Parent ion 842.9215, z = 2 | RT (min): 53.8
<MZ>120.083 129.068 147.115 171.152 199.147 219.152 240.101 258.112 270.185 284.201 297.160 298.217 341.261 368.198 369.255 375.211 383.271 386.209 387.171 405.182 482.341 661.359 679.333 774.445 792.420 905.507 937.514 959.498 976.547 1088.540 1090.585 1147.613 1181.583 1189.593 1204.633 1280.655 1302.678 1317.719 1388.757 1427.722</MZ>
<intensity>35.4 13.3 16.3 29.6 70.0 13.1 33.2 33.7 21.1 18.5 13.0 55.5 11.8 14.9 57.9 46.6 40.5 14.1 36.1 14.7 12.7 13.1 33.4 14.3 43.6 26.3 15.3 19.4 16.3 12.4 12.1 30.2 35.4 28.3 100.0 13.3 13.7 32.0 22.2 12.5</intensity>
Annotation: 120.083 -> F immonium | 147.115 -> y1 | 240.101 -> b2-18 | 258.112 -> b2 | 387.171 -> b3-18 | 405.182 -> b3 | 661.359 -> y6 | 774.445 -> y7 | 937.514 -> y8 | 1181.583 -> y10 | 1280.655 -> y11 | 1427.722 -> y12
Peptide: EQFVDEYLNEASIK - 99%
Molecular formula: C75H113N17O27
Precursor mass error: +17.4 ppm
Intensity explained: 25%
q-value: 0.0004
Protein match: Arginine deiminase (arcA, A0AAW8RAT9)
Protein's organism: Carnobacterium divergens
Precursor neutral mass: 1683.828 Da
Residues whose order the peaks leave open: E1-Q2, D5-E6, N9-I13
Likely also present: VVVALGGNAILSTDASAK/2 at m/z 843.49, with 199.147 -> b2 | 298.217 -> b3 | 369.255 -> b4 | 482.341 -> b5 | 679.333 -> y7 | 792.420 -> y8 | 905.507 -> y9 | 976.547 -> y10 | 1090.585 -> y11 | 1147.613 -> y12 | 1204.633 -> y13 | 1317.719 -> y14 | 1388.757 -> y15

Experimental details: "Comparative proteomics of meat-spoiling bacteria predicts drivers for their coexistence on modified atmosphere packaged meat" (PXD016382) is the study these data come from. Experimental condition: material: bacterial cells; medium: meat simulation medium; time: exponential growth phase. Digestion of the proteins employed trypsin. Instrument: Q Exactive HF-X, HCD.